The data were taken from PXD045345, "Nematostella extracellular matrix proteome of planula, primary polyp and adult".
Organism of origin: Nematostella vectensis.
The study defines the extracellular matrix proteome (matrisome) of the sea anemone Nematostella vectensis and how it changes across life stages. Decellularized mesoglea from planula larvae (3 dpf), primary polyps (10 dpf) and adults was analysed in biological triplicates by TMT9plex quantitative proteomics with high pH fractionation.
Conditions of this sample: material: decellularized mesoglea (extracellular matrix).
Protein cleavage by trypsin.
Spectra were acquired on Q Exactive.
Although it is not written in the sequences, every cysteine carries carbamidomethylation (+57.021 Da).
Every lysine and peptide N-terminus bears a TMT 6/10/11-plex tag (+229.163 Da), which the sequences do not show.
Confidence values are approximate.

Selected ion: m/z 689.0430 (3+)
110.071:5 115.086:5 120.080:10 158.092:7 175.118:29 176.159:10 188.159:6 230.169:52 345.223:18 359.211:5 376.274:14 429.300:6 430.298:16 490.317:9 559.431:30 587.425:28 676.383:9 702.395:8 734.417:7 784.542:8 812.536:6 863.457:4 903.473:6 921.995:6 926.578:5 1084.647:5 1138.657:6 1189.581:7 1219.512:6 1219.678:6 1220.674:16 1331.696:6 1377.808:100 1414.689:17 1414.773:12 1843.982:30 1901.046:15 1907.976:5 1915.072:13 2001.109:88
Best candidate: KPQGGM[Oxidation]EEFIEGLR
How sure: secure
Not ruled out: none close
Calculated monoisotopic mass: 2064.1080 Da; Mass error: -0.4 ppm; Matched intensity: 39%; From protein: EF-hand domain-containing protein (NEMVEDRAFT_v1g160631, A7RMQ1); Position in protein: 75-88; Species: Nematostella vectensis; Precursor neutral mass: 2064.107 Da; Stretches of unproven order: P2-Q3, M6-E7, F9-E11, G12-L13
Fragment ions:
230.169 → tag ion
559.431 → a1
175.118 → y1
587.425 → b1
345.223 → y3
1414.689 → y13-CH4SO
1414.773 → b9-CH4SO
120.080 → imm F
784.542 → a3
158.092 → y1-NH3
734.417 → y6
1189.581 → y11-CH4SO
1331.696 → b8
812.536 → b3
1138.657 → b7-CH4SO
926.578 → b5
863.457 → y7